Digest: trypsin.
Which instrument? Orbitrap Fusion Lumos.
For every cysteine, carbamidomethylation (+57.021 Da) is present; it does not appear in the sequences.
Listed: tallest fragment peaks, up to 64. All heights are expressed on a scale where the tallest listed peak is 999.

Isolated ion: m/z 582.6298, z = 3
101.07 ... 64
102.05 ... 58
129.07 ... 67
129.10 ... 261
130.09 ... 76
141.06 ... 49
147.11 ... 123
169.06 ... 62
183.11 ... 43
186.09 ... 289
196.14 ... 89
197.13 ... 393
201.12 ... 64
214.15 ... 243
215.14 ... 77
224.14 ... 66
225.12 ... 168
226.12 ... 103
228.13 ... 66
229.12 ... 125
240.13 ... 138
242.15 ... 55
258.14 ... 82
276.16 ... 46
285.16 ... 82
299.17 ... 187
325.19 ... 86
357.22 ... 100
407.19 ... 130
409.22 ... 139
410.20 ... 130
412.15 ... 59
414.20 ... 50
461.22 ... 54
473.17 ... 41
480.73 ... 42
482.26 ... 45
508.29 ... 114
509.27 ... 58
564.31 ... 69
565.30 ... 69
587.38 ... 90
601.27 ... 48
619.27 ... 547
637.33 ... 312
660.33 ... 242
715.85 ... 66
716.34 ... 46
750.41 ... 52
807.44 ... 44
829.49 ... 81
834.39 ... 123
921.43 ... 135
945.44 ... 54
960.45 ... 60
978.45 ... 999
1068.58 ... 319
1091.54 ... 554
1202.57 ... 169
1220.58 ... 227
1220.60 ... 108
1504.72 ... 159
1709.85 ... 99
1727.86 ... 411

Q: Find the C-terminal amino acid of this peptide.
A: The residue is lysine (K).

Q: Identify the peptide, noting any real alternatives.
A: QLGQVEIGSSKPDMEK
Certainty: 99%

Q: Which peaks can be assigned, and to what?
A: a1+ at 101.07 | immonium E at 102.05 | y1-H2O+ at 129.10 | y1-NH3+ at 130.09 | y1+ at 147.11 | internal GQ at 186.09 | internal VE-CO at 201.12 | a2+ at 214.15 | b2-H2O+ at 224.14 | b2-NH3+ at 225.12 | internal QV at 228.13 | internal VE at 229.12 | b2+ at 242.15 | y2-H2O+ at 258.14 | y2+ at 276.16 | internal GQV at 285.16 | b3+ at 299.17 | y3+ at 407.19 | b4-H2O+ at 409.22 | b4-NH3+ at 410.20 | internal GQVE at 414.20 | y8++ at 461.22 | y9-H2O++ at 480.73 | b5-H2O+ at 508.29 | b5-NH3+ at 509.27 | b11++ at 564.31 | y5-H2O+ at 601.27 | y5+ at 619.27 | b6-H2O+ at 637.33 | y12++ at 660.33 | b7-H2O+ at 750.41 | b8-H2O+ at 807.44 | y8+ at 921.43 | y9-H2O+ at 960.45 | y9+ at 978.45 | y10+ at 1091.54 | y11-H2O+ at 1202.57 | y11+ at 1220.58 | y14+ at 1504.72

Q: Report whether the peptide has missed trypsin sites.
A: No missed cleavages.

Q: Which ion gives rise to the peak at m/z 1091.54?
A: That peak, m/z 1091.54, is y10+: the last 10 residues (IGSSKPDMEK), charge 1+.

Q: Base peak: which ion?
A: Peak m/z 978.45 -> y9+: the last 9 residues (GSSKPDMEK), charge 1+.

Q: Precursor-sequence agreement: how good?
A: Calculated m/z 582.6295 implies an error of +0.6 ppm.